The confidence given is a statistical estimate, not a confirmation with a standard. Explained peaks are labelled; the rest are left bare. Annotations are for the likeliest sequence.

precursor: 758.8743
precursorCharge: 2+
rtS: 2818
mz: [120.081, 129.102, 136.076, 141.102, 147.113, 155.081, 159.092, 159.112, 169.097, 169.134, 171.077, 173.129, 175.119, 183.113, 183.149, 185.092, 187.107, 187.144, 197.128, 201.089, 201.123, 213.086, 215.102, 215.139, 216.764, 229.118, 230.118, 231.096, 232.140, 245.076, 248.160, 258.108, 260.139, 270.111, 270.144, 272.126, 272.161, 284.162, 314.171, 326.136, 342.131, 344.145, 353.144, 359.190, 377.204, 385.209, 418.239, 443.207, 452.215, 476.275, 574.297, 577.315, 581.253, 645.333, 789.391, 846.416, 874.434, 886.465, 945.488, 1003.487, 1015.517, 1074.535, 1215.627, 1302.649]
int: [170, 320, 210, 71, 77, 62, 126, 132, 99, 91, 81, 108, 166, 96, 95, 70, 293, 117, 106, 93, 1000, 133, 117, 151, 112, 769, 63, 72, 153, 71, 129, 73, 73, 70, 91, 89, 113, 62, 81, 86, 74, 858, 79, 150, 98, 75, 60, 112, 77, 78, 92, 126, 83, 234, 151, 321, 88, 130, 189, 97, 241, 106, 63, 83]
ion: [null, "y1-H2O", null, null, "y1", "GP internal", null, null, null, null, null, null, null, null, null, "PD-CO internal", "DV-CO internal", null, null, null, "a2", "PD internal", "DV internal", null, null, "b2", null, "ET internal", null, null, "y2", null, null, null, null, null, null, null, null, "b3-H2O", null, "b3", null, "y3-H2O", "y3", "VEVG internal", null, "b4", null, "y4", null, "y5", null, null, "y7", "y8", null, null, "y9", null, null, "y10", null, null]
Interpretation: DLDVEVGPDTVETK - near certain, 99%
Modifications: none
Formula: C64H105N15O27
Calculated mass: 1515.7304 Da
Cleavages seen: 11 of 13
Source protein: Methylenetetrahydrofolate reductase, putative (NFIA_086570, A1DH45)
Protein positions: 587-600
Residues the ladder does not order: D1-L2, P8-D9

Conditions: Sample details: material: conidial surface peptides (trypsin shaving); medium: potato dextrose agar. Enzyme: trypsin. Tandem mass spectra were obtained on Q Exactive HF.